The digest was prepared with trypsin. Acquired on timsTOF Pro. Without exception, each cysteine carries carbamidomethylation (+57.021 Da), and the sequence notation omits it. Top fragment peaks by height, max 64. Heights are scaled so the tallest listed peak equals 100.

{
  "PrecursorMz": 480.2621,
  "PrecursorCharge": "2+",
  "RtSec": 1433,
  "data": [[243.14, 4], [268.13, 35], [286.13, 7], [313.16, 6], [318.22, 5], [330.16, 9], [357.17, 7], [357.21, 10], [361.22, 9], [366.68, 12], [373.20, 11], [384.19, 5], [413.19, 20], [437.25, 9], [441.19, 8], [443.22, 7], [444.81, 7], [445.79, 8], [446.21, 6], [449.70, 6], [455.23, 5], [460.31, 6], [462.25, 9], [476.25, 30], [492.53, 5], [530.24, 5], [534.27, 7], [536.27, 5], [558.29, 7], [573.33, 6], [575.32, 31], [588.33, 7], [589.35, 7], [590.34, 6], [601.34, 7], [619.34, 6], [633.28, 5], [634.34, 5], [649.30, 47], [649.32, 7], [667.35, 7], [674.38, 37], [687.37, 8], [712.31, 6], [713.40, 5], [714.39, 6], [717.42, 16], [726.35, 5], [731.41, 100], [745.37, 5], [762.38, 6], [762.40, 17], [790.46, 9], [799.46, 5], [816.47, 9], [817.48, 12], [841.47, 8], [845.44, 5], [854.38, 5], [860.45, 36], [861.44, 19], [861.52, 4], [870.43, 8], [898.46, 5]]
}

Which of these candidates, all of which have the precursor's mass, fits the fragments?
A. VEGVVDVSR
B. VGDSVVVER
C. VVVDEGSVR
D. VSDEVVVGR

The answer is A.

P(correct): 99%
Peak identities: {"b3-H2O": 268.13, "y3": 361.22, "y4": 476.25, "y5-NH3": 558.29, "y5": 575.32, "y6": 674.38, "y7-H2O": 713.40, "y7-NH3": 714.39, "y7": 731.41, "y8": 860.45}